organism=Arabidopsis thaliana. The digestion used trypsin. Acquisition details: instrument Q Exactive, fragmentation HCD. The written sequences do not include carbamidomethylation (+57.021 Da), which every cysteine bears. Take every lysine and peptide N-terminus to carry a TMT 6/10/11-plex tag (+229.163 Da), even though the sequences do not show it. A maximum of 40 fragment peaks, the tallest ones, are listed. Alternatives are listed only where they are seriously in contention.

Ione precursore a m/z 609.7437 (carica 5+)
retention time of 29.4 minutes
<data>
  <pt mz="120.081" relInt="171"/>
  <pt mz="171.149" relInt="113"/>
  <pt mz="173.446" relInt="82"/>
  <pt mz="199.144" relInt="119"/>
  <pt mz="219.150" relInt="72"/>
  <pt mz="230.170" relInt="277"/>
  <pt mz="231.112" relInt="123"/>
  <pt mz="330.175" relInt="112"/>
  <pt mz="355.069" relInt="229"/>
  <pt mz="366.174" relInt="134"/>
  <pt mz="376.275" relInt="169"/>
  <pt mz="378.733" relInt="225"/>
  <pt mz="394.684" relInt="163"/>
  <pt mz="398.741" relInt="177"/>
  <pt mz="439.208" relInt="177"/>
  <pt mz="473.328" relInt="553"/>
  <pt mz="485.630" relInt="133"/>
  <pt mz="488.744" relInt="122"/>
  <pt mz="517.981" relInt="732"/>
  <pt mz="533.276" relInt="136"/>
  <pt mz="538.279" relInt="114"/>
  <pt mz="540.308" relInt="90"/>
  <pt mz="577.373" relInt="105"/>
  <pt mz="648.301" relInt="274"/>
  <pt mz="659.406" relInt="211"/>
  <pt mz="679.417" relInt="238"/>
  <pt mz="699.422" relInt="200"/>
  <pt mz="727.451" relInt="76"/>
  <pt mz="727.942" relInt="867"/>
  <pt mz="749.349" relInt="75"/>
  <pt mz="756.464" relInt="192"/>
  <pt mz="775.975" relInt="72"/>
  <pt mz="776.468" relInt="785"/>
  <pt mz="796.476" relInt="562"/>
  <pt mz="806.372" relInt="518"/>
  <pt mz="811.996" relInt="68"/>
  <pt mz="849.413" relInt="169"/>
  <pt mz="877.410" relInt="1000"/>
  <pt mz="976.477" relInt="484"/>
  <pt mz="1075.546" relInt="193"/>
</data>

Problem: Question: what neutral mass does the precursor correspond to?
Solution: Applying (m/z − 1.00728) × 5 yields 3043.682 Da.

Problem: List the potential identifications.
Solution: TSDDTGAVVVFTAPPGFKPPEPK
How sure: 99%
Other contenders: nothing close

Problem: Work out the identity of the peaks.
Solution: 376.275 = y1, 473.328 = y2, 699.422 = y4, 796.476 = y5, 398.741 = y5++, 577.373 = y6++, 679.417 = y8++, 727.942 = y9++, 485.630 = y9+++, 776.468 = y10++, 517.981 = y10+++, 533.276 = b3, 648.301 = b4, 749.349 = b5, 806.372 = b6, 877.410 = b7, 976.477 = b8, 1075.546 = b9, 849.413 = a7, 171.149 = internal VV-CO, 199.144 = internal VV, 659.406 = internal PGFK, 756.464 = internal PPGFK, 120.081 = Imm-F, 230.170 = intact tag

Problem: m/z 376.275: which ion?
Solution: You are looking at y1 at m/z 376.275, which corresponds to the last residue (K), charge 1+.

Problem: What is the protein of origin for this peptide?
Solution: GST N-terminal domain-containing protein (Q8LAP7), residues 51 to 73 (not unique: other genes encoding it, 3).

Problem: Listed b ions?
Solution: b3, b4, b5, b6, b7, b8 and b9.

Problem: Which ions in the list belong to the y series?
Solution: y1, y2, y4, y5, y6, y8, y9 and y10.